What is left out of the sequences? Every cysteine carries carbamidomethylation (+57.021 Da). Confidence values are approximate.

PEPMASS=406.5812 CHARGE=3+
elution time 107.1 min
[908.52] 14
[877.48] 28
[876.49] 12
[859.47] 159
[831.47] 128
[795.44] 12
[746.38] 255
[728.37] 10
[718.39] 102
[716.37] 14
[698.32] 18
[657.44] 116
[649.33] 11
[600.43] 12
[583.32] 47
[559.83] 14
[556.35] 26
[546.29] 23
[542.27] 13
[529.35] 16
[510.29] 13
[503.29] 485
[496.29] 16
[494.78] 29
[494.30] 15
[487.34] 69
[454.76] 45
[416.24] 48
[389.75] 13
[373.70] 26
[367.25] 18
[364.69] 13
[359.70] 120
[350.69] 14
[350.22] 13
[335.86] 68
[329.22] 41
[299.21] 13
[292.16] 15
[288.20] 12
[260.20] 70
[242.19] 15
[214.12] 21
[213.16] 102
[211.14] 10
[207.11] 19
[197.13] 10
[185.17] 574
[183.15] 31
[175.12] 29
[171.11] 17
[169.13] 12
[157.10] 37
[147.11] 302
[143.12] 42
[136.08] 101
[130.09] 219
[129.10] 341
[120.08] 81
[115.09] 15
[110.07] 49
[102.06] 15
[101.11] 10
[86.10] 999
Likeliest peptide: VIPLRESYLK
Assignment confidence: near certain, 99%
Elemental formula: C57H96N14O15
Monoisotopic mass: 1216.7180 Da
Mass error: +3.1 ppm
Bond coverage: 7 of 9
From protein: Integrin alpha-11 (ITGA11, Q9UKX5)
Position in protein: 403-412
Taxon: Homo sapiens
Observed mass: 1216.722 Da
Identified fragments:
[908.52] 14 (y7)
[877.48] 28 (?)
[876.49] 12 (?)
[859.47] 159 (?)
[831.47] 128 (?)
[795.44] 12 (y6)
[746.38] 255 (internal PLRESY)
[728.37] 10 (?)
[718.39] 102 (?)
[716.37] 14 (?)
[698.32] 18 (?)
[657.44] 116 (?)
[649.33] 11 (?)
[600.43] 12 (?)
[583.32] 47 (internal PLRES)
[559.83] 14 (y9^2)
[556.35] 26 (?)
[546.29] 23 (?)
[542.27] 13 (?)
[529.35] 16 (?)
[510.29] 13 (y4)
[503.29] 485 (y8^2)
[496.29] 16 (internal PLRE)
[494.78] 29 (y8-NH3^2)
[494.30] 15 (?)
[487.34] 69 (?)
[454.76] 45 (y7^2)
[416.24] 48 (?)
[389.75] 13 (?)
[373.70] 26 (?)
[367.25] 18 (internal PLR)
[364.69] 13 (?)
[359.70] 120 (?)
[350.69] 14 (?)
[350.22] 13 (?)
[335.86] 68 (y8^3)
[329.22] 41 (?)
[299.21] 13 (?)
[292.16] 15 (?)
[288.20] 12 (?)
[260.20] 70 (y2)
[242.19] 15 (y2-H2O)
[214.12] 21 (?)
[213.16] 102 (b2)
[211.14] 10 (internal IP)
[207.11] 19 (?)
[197.13] 10 (?)
[185.17] 574 (a2)
[183.15] 31 (internal IP-CO)
[175.12] 29 (?)
[171.11] 17 (?)
[169.13] 12 (?)
[157.10] 37 (?)
[147.11] 302 (y1)
[143.12] 42 (?)
[136.08] 101 (imm. Y)
[130.09] 219 (y1-NH3)
[129.10] 341 (y1-H2O)
[120.08] 81 (?)
[115.09] 15 (?)
[110.07] 49 (?)
[102.06] 15 (imm. E)
[101.11] 10 (imm. K)
[86.10] 999 (imm. L/I)

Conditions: The origin of the sample is Homo sapiens. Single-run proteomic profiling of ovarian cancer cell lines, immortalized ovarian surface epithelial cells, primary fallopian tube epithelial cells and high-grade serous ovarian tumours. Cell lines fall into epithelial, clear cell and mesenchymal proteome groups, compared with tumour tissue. The sample: material: high-grade serous ovarian tumour tissue; clinical group: high-grade serous ovarian cancer. The sample was digested using trypsin. The fragmentation method was HCD.